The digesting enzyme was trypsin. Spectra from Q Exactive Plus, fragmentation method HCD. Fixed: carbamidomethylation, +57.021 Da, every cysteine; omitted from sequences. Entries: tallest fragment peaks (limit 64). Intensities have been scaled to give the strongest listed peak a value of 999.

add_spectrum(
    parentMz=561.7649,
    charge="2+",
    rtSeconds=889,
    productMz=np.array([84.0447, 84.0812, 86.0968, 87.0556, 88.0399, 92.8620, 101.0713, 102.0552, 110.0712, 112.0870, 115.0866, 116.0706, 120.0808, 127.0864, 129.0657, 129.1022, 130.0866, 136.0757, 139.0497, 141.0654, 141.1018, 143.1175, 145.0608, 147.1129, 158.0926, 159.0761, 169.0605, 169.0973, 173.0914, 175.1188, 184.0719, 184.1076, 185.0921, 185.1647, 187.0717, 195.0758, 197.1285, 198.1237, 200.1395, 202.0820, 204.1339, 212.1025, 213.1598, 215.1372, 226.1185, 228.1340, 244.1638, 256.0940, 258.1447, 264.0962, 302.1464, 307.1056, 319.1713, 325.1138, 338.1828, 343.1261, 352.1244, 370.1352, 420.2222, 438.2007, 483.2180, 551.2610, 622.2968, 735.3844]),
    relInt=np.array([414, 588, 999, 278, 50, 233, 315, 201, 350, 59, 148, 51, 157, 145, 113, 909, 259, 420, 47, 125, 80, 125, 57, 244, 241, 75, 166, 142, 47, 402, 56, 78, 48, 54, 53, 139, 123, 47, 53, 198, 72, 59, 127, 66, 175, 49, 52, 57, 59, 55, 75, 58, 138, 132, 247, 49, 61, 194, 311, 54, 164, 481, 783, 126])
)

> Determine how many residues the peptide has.
It contains 11 residues.

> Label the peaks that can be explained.
84.0447  immonium E-H2O
86.0968  immonium L/I
87.0556  immonium N
102.0552  a1+
112.0870  immonium R-NH3
158.0926  y1-NH3+
159.0761  a2+
169.0605  b2-H2O+
175.1188  y1+
187.0717  b2+
256.0940  b3-H2O+
302.1464  y3-NH3+
319.1713  y3+
370.1352  b4-H2O+
420.2222  y4+
483.2180  b5-H2O+
551.2610  y5+
622.2968  y6+
735.3844  y7+

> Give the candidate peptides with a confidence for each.
1. EGSNLAMTSGR [firm]